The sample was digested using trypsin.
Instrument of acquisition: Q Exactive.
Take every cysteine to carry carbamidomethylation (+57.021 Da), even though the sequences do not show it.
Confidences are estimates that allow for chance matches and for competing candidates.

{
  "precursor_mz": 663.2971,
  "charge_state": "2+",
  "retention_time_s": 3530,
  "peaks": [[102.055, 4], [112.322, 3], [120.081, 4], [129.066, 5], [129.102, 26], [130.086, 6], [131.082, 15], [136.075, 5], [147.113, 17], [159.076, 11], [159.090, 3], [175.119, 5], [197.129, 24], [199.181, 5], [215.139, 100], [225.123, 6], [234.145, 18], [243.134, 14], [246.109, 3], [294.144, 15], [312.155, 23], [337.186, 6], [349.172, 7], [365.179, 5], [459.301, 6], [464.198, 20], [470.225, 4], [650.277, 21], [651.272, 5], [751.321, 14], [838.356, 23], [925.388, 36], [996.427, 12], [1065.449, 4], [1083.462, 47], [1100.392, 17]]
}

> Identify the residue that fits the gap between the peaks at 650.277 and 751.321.
The residue mass of threonine (T) is 101.048, which matches the gap of 101.044.

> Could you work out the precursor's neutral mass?
The neutral mass is 1324.580 Da, from (m/z − 1.00728) × 2.

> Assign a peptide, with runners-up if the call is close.
- EISASSTWDDSK, probability 99%

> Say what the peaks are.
{"102.055": "a1", "129.102": "y1-18", "130.086": "y1-17", "131.082": "int. SA-28", "147.113": "y1", "159.076": "int. SA", "159.090": "Imm-W", "215.139": "a2", "225.123": "b2-18", "234.145": "y2", "243.134": "b2", "246.109": "int. SAS", "312.155": "b3-18", "349.172": "y3", "464.198": "y4", "470.225": "b5-18", "650.277": "y5", "751.321": "y6", "838.356": "y7", "925.388": "y8", "996.427": "y9", "1065.449": "y10-18", "1083.462": "y10"}